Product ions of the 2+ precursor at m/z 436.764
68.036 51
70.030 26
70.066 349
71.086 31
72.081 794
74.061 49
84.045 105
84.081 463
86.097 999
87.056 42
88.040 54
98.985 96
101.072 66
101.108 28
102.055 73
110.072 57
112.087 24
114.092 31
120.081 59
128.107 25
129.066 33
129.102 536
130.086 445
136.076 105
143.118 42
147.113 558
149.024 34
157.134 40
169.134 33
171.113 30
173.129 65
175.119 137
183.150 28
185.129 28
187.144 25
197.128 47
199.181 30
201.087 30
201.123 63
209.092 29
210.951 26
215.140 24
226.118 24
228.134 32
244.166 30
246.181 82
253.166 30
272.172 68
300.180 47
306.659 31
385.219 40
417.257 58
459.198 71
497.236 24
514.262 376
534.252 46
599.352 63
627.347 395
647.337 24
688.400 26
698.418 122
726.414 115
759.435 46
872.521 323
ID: LRDELVK 0.90
PTMs: none
Formula: C38H69N11O12
Explained intensity: 72%
Bond coverage: 5 of 6
Order not fixed by the main ion series: R2-D3
Ion assignments:
68.036 51 none
70.030 26 none
70.066 349 none
71.086 31 none
72.081 794 V immonium
74.061 49 none
84.045 105 E-H2O immonium
84.081 463 K-NH3 immonium
86.097 999 L/I immonium
87.056 42 none
88.040 54 D immonium
98.985 96 none
101.072 66 none
101.108 28 K immonium
102.055 73 E immonium
110.072 57 none
112.087 24 R-NH3 immonium
114.092 31 none
120.081 59 none
128.107 25 none
129.066 33 none
129.102 536 y(1)-H2O
130.086 445 y(1)-NH3
136.076 105 none
143.118 42 none
147.113 558 y(1)
149.024 34 none
157.134 40 none
169.134 33 none
171.113 30 none
173.129 65 none
175.119 137 none
183.150 28 none
185.129 28 none
187.144 25 none
197.128 47 none
199.181 30 none
201.087 30 none
201.123 63 none
209.092 29 none
210.951 26 none
215.140 24 none
226.118 24 none
228.134 32 none
244.166 30 none
246.181 82 y(2)
253.166 30 b(2)-NH3
272.172 68 none
300.180 47 none
306.659 31 none
385.219 40 b(3)
417.257 58 none
459.198 71 none
497.236 24 b(4)-NH3
514.262 376 b(4)
534.252 46 none
599.352 63 a(5)
627.347 395 b(5)
647.337 24 none
688.400 26 none
698.418 122 a(6)
726.414 115 b(6)
759.435 46 y(6)
872.521 323 parent

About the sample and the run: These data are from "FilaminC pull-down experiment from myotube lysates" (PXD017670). Species listed for the study: Homo sapiens and Mus musculus. Pull-down study testing whether FILIP1 and other myotube proteins bind differently to two filamin C (FLNc) fragments. His-tagged FLNc domains 1-3 and domains 18-21 on Ni-NTA beads were used as bait in lysates of differentiated mouse C2 myotubes, with empty beads as control; one gel band per lane was analysed. Sample conditions: strain: C2 myotubes; material: myotube lysate pull-down eluate (gel band). Cleaved with trypsin. Instrument = Q Exactive. Fragments with a clear isotope pattern were recalculated as singly charged ions.